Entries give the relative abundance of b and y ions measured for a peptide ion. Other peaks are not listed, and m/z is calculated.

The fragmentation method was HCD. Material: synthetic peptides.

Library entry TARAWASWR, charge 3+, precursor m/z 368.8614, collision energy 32
165.100 2 b3 2+
173.092 7 b2
175.119 66 y1
224.619 4 y3 2+
293.658 4 b5 2+
329.193 24 b3
361.198 40 y2
400.230 17 b4
448.230 100 y3
466.746 20 y7 2+
502.265 67 y8 2+
519.267 64 y4
586.310 22 b5
657.347 6 b6
705.347 8 y5
776.384 13 y6

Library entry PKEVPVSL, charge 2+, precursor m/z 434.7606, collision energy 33
132.102 70 y1
219.134 100 y2
226.155 21 b2
276.163 19 b5 2+
325.697 3 b6 2+
355.198 21 b3
369.213 4 b7 2+
415.255 8 y4
454.266 40 b4
551.319 29 b5
650.387 27 b6
737.419 15 b7

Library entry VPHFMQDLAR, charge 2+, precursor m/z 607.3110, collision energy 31
175.119 7 y1
197.128 5 b2
246.156 1 y2
334.187 9 b3
359.240 13 y3
474.267 3 y4
481.256 2 b4
509.250 100 y8 2+
557.777 46 y9 2+
602.326 8 y5
733.366 35 y6
855.382 1 b7
880.435 56 y7
1017.493 22 y8
1114.546 2 y9

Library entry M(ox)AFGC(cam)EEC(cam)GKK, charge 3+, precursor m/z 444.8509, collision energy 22
147.113 4 y1
219.080 14 b2
246.634 4 y4 2+
311.155 6 y5 2+
332.229 4 y3
366.148 6 b3
375.676 6 y6 2+
455.691 13 y7 2+
484.202 81 y8 2+
492.260 12 y4
557.736 100 y9 2+
583.200 3 b5
593.255 43 y10 2+
621.302 6 y5
712.243 1 b6
750.345 3 y6
967.397 1 y8